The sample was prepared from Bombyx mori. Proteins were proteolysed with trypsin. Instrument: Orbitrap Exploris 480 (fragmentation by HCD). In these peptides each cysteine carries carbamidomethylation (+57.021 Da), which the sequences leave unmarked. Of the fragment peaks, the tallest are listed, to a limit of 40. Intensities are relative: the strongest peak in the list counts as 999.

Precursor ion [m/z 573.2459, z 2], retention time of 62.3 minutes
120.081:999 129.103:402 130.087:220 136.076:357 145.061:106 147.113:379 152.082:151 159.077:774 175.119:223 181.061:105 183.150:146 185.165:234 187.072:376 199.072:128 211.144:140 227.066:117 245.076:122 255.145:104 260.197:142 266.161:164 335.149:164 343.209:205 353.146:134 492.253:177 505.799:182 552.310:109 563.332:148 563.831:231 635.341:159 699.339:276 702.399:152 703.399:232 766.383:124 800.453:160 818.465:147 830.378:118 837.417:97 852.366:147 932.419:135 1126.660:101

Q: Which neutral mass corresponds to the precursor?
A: 1144.477 Da, from (m/z − 1.00728) × 2.

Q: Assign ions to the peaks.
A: y1-H2O = 129.103; y1-NH3 = 130.087; imm Y = 136.076; y1 = 147.113; b2-H2O = 227.066; b2 = 245.076; y2 = 260.197; y4 = 552.310; y5-CH4SO = 635.341; y5 = 699.339; y6-CH4SO = 766.383; y6 = 830.378; y7-CH4SO = 837.417

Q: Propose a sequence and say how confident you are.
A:
* EDAMM[Oxidation]EYLK - 98%